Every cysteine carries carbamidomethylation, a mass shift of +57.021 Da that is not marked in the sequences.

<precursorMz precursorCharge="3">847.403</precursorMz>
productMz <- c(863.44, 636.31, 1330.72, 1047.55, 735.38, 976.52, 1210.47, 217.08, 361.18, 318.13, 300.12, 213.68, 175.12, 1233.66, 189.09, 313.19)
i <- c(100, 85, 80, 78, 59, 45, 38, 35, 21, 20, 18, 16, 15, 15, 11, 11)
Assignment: SETFTTADDNQPSVAIQVFQGER (99%)
Mods: none | Molecular formula: C108H166N30O41 | Monoisotopic mass: 2539.1827 Da | Order taken from the database: S1-E2, F4-Q11, S13-V14, F19-Q20, G21-E22
Peak labels: y1 175.12, a2 189.09, b2 217.08, b3-H2O 300.12, internal AIQ 313.19, b3 318.13, y3 361.18, y5 636.31, y6 735.38, y7 863.44, y8 976.52, y9 1047.55, b11 1210.47, y11 1233.66, y12 1330.72

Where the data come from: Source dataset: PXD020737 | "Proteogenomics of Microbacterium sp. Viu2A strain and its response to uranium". Sampled organism(s): Microbacterium sp. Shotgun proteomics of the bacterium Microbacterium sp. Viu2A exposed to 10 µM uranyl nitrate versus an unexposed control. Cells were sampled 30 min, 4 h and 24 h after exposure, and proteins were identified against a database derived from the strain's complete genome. The sample: strain: Viu2A. The proteins underwent trypsin digestion. MS instrument: Q Exactive HF.